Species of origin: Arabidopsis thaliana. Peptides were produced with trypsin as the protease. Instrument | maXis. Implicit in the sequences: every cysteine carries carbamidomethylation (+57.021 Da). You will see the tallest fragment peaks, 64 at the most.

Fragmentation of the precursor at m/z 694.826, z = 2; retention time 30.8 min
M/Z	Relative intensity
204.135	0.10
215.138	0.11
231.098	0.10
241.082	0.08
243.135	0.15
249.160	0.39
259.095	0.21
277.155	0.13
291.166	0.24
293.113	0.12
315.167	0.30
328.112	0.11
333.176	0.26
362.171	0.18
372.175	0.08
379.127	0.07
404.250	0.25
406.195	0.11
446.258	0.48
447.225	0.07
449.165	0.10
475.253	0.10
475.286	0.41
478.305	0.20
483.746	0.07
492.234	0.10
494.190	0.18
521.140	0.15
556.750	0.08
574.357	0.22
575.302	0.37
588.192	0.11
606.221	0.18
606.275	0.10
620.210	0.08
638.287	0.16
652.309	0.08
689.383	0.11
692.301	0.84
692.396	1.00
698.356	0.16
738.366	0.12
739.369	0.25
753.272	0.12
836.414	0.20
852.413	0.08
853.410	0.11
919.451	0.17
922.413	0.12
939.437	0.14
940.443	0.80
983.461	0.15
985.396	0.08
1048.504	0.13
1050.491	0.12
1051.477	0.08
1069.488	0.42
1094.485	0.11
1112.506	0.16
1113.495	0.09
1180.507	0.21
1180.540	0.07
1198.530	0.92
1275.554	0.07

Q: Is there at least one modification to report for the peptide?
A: Yes, this peptide carries oxidation on M4 and oxidation on M5.

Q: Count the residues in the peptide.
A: 12 amino acid residues.

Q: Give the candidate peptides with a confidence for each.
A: IYEM(+15.99)M(+15.99)DVALSGK [confident, 99%]

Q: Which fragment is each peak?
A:
* 204.135 = y(2)
* 249.160 = a(2)
* 277.155 = b(2)
* 291.166 = y(3)
* 404.250 = y(4)
* 406.195 = b(3)
* 475.286 = y(5)
* 492.234 = y(9)++
* 556.750 = y(10)++
* 574.357 = y(6)
* 638.287 = y(11)++
* 689.383 = y(7)
* 836.414 = y(8)
* 919.451 = y(9)-CH4SO
* 983.461 = y(9)
* 985.396 = b(8)
* 1048.504 = y(10)-CH4SO
* 1094.485 = y(10)-H2O
* 1112.506 = y(10)
* 1275.554 = y(11)

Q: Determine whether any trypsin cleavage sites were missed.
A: No missed sites.